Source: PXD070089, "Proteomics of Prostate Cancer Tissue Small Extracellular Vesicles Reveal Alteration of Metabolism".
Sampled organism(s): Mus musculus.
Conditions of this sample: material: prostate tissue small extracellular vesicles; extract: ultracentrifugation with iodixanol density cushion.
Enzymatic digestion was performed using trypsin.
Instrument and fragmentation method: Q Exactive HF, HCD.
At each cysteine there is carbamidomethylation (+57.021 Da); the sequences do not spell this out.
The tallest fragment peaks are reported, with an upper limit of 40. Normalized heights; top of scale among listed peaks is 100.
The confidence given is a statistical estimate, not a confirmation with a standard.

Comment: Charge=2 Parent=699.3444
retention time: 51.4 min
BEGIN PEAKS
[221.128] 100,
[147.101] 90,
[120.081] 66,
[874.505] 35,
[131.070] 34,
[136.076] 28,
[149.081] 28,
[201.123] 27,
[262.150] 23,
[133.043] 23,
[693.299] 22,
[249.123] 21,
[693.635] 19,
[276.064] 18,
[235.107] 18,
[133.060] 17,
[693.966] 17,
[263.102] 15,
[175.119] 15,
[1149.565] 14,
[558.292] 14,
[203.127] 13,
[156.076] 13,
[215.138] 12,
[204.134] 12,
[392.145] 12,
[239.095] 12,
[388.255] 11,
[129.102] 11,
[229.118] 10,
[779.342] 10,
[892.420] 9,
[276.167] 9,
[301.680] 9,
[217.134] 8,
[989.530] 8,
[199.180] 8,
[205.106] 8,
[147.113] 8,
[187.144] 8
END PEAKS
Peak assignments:
y1 +K	147.11
y2 +G	204.13
y4 +AI	388.26
y8	874.51
y9 +D	989.53
y10 +C	1149.57
b2 +TF	249.12
y1-H2O	129.10
a2	221.13
PLFEA internal	558.29
immonium F	120.08
immonium C(cam)	133.04
Matches:
1. TFCDPLFEAIGK, probability 0.99
Modified residues: only the fixed ones
Elemental formula: C64H96N14O19S
Monoisotopic mass: 1396.6697 Da
Explained intensity: 39%
Cleavages seen: 6 of 11
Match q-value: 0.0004
From protein: Caveolin-1 (Cav1, P49817)
Position in protein: 154-165
Protein's organism: Mus musculus
Precursor neutral mass: 1396.674 Da
Cleavage: one end was not made by the enzyme
Residues whose order the peaks leave open: T1-F2, P5-E8, A9-I10